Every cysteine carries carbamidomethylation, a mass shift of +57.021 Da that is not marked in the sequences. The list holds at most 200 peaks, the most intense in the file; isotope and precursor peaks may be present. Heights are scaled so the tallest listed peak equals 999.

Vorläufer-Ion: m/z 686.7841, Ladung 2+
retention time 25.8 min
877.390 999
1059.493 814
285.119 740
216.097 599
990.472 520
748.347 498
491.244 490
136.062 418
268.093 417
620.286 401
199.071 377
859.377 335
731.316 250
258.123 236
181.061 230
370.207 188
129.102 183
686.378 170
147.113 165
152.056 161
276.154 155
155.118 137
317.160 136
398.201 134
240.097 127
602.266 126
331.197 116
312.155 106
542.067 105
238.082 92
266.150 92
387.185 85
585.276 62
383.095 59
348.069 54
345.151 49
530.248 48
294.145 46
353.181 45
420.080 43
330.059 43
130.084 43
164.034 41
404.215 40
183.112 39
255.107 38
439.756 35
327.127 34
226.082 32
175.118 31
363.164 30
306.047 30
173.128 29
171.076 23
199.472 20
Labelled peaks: 129.10 y1-H2O, 130.08 y1-NH3, 147.11 y1, 199.07 b2-NH3, 216.10 b2, 276.15 y2, 285.12 b3-H3PO4, 383.10 b3, 387.19 y3-NH3, 398.20 b4-H3PO4, 404.22 y3, 491.24 y4, 530.25 y9-H3PO4++, 620.29 y5, 731.32 y6-NH3, 748.35 y6, 859.38 y7-H2O, 877.39 y7, 990.47 y8, 1059.49 y9-H3PO4
Interpretation: SQS[Phospho]IEQESQEK
Reliability: 99%
Modified residues: phosphorylation on S3; Formula: C51H86N15O27P; Share of listed intensity explained: 66%; Cleavages seen: 9 of 10; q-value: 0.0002; Source protein: Pre-mRNA-splicing factor 38B (PRPF38B, Q5VTL8); Residues: 527-537; Taxon: Homo sapiens; Measured neutral mass: 1371.554 Da; Order not fixed by the main ion series: S1-Q2

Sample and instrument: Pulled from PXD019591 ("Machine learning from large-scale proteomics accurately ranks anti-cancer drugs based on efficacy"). Organism: Homo sapiens. Protease: trypsin. MS used: Q Exactive Plus.